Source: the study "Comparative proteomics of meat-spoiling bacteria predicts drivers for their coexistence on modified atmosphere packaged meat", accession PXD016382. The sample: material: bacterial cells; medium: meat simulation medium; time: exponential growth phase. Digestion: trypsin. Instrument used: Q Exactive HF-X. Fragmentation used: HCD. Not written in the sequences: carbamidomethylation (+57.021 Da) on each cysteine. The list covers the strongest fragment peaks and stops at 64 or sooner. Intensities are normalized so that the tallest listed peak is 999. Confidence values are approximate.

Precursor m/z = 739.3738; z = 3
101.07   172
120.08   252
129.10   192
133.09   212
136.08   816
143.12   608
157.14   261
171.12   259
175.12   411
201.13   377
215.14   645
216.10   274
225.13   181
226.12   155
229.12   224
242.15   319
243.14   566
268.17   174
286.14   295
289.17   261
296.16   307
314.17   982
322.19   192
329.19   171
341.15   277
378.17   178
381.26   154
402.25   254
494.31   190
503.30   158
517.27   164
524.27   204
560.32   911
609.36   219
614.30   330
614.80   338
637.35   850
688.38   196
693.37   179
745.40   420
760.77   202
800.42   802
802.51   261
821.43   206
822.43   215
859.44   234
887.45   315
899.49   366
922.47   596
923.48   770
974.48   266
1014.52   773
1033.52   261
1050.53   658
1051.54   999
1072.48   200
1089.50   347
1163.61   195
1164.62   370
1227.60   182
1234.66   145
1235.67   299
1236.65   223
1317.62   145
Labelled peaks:
175.12,y1 +R
289.17,y2 +N
402.25,y3 +L
503.30,y4 +T
560.32,y5 +G
688.38,y6 +Q
745.40,y7 +G
859.44,y8 +N
974.48,y9 +D
1089.50,y10 +D
1317.62,y12 +DL
524.27,b4
637.35,b5 +I
800.42,b6 +Y
899.49,b7 +V
1014.52,b8 +D
1072.48,y10-NH3
609.36,a5
329.19,internal TLN
378.17,internal YVD
101.07,Imm-Q
120.08,Imm-F
136.08,Imm-Y
Proposed peptides:
1. RYGFIYVDLDDNGQGTLNR | 0.99
Modifications: none | Monoisotopic mass: 2215.0658 Da | Error: +15.2 ppm | Backbone bonds with an ion: 15 of 18 | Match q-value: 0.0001 | Source protein: Glycoside hydrolase family 1 protein (RAK27_07755, A0AAW9JTG2) | Location: 437-455 | Residues the ladder does not order: R1-F4
Probable second peptide in the scan: ELAIQTQEELFR, charge 2, m/z 738.90; its peaks: b2 243.14, b3 314.17, y2 322.19, y5 693.37, y6 821.43, y7 922.47, y8 1050.53, y9 1163.61, y10 1234.66